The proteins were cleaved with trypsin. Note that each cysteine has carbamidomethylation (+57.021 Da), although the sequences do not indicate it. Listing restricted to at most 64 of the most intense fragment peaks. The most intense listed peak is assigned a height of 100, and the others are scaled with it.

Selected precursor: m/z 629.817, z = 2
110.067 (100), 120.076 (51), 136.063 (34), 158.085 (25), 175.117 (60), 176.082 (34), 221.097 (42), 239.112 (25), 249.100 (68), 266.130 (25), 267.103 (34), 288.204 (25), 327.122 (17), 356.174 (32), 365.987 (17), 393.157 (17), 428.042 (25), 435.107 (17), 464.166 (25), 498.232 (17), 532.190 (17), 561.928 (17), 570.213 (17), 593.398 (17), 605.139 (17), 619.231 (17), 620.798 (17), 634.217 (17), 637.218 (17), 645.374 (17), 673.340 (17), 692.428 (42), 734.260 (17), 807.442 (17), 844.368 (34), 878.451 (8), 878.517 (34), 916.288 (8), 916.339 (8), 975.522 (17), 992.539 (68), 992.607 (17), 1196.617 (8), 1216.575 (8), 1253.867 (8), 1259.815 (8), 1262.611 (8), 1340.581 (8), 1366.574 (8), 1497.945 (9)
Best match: EHNADVTGFIR
Probability: 99%
Stretches of unproven order: E1-H2, V6-F9
Explained peaks: y1+ = 175.12, a2+ = 239.11, b2-H2O+ = 249.10, b2+ = 267.10, y2+ = 288.20, p-H2O++ = 620.80, y6+ = 692.43, y7+ = 807.44, y8+ = 878.45, y9-NH3+ = 975.52, y9+ = 992.54